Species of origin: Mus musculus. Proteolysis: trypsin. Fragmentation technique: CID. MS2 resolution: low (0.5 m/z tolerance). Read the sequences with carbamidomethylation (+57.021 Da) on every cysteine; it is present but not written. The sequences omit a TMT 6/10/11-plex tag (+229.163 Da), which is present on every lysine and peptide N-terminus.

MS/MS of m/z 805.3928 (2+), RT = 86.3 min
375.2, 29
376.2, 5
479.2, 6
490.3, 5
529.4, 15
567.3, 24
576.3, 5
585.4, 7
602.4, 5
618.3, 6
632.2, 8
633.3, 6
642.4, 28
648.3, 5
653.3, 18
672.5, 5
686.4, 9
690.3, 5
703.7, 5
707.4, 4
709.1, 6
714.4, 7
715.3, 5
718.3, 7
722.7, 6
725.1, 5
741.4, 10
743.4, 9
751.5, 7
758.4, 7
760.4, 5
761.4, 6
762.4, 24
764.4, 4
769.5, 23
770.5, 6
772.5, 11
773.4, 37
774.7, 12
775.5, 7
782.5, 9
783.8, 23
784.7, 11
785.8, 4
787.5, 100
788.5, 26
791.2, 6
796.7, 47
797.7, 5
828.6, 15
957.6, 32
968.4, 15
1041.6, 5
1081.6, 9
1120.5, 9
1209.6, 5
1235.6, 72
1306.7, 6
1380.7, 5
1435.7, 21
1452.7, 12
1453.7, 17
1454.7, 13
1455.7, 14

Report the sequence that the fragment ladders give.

The precursor m/z of 805.3928 at charge 2+ translates to a neutral mass of 1608.771 Da.

For the y series, read from the C-terminus and start from water plus a proton (19.018):
y? 375.2: +356.2 = an unread stretch
y? 490.3: +115.1 = D
y? 653.3: +163.0 = Y
y? 782.5: +129.2 = E
y? 968.4: +185.9 = W
y? 1081.6: +113.2 = L/I
y? 1209.6: +128.0 = Q
Beyond the last y ion, up to the whole peptide (MH+): 400.2 = possibly G + N, after taking off the terminal +229.16

Take a proton (1.007) as the start and read the b series from the N-terminus:
b? 529.4: +528.4 = possibly L/I + W, after taking off the terminal +229.16
b? 642.4: +113.0 = L/I
b? 828.6: +186.2 = W
b? 957.6: +129.0 = E
b? 1120.5: +162.9 = Y
b? 1235.6: +115.1 = D
b? 1306.7: +71.1 = A
b? 1435.7: +129.0 = E
MH+ - H2O - last b ion: 156.1 = R

Result: [400.2]QLWEYDAER, incomplete where a mass is shown. L stands for leucine or isoleucine, which have the same mass.

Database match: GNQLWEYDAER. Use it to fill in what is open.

The gap of 400.2 is [TMT6plex]-GN, calculated 400.227.
Its calculated mass is 1608.774 Da, and the precursor gives 1608.771.

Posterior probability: 0.99
Peaks accounted for: 375.2 (y3), 376.2 (y3 isotope), 490.3 (y4), 529.4 (b3), 642.4 (b4), 653.3 (y5), 764.4 (y6-18), 782.5 (y6), 796.7 (parent-18(2+)), 828.6 (b5), 957.6 (b6), 968.4 (y7), 1081.6 (y8), 1120.5 (b7), 1209.6 (y9), 1235.6 (b8), 1306.7 (b9), 1435.7 (b10)